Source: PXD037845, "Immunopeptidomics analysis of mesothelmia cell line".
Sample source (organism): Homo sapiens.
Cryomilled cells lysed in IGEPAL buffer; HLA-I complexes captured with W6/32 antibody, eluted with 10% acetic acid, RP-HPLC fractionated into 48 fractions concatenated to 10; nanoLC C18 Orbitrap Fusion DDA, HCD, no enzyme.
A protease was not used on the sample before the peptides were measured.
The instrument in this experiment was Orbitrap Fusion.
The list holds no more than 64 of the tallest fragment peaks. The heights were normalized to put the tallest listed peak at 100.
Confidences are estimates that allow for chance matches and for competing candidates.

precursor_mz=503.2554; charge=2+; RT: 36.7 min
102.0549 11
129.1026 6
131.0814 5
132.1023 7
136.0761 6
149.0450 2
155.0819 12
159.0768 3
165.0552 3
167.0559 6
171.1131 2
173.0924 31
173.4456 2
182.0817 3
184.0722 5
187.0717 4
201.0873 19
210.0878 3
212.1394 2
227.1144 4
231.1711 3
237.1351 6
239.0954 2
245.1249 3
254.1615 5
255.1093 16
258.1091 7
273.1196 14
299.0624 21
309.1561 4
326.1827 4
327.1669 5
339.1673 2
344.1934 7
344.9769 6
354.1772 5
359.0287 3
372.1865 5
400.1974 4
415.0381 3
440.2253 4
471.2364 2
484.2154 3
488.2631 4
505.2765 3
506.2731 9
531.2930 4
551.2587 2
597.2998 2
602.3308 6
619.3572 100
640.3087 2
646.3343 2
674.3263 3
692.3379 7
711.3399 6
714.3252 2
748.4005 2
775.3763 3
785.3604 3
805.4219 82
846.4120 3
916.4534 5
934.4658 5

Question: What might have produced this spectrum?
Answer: AEGEPRYAL (prob. 99%)

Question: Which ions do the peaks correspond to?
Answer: y(1) +L 132.1023, y(5) 619.3572, y(6) +E 748.4005, y(7) +G 805.4219, y(8) +E 934.4658, b(2) +AE 201.0873, b(3) +G 258.1091, b(6) +EPR 640.3087, y(4)-NH3 505.2765, y(5)-NH3 602.3308, y(8)-H2O 916.4534, b(7)-H2O 785.3604, a(2) 173.0924, internal-EG-CO 159.0768, internal-EG 187.0717, internal-PR 254.1615, internal-GEPR 440.2253, internal-PRYA 488.2631, imm. E 102.0549, imm. Y 136.0761

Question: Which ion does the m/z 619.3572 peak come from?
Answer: That peak, m/z 619.3572, is y(5): the last 5 residues (PRYAL), charge 1+.

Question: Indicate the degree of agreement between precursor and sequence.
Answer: The m/z calculates to 503.2536, so the error is +3.5 ppm.

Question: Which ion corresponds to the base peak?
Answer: m/z 619.3572 corresponds to y(5), i.e. the last 5 residues (PRYAL), charge 1+.

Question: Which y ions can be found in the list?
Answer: y1, y5, y6, y7 and y8.